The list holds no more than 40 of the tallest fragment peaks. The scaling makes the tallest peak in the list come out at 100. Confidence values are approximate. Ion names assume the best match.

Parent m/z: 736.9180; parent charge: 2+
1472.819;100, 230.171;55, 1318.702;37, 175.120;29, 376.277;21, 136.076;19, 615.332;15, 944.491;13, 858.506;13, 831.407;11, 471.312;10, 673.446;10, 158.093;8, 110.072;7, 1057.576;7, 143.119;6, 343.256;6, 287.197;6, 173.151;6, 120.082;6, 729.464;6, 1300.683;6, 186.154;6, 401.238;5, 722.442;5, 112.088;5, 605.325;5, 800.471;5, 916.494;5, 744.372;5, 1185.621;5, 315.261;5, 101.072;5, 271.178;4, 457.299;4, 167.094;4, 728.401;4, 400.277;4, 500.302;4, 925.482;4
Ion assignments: 175.12 [y1]; 729.46 [y6]; 858.51 [y7]; 287.20 [b1]; 401.24 [b2]; 500.30 [b3]; 615.33 [b4]; 744.37 [b5]; 831.41 [b6]; 944.49 [b7]; 1057.58 [b8]; 1185.62 [b9]; 158.09 [y1-NH3]; 271.18 [y2-NH3]; 916.49 [a7]; 728.40 [precursor-NH3^2]; 101.07 [Imm-Q]; 112.09 [Imm-R-NH3]; 230.17 [intact tag]
Top candidate: (+229.16)-GNVDESLIQLR, very high, 99%
Molecular formula: C60[13C]4H110N17[15N]O21 | Error: +1.2 ppm | Intensity explained: 43% | Cleavages seen: 10 of 10 | Source protein: ABC-type transporter, periplasmic component: HAAT family (H16_A1043, Q0KCT6) | Protein's organism: Cupriavidus necator

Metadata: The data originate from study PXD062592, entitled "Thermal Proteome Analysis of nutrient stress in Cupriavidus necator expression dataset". The sample was prepared from Cupriavidus necator H16. Cells lysed in urea or heated over a 30–100 °C gradient then lysed; tryptic digestion, TMT-10plex labelling for thermal profiling; nano-LC C18, 300 min gradient; Q Exactive positive mode, top-12 DDA HCD; MaxQuant search. Conditions of this sample: strain: H16; material: cells. Enzyme used for proteolysis: trypsin. Mass spectrometer used: Q Exactive. The software merged each recognised isotope cluster into one peak at charge 1.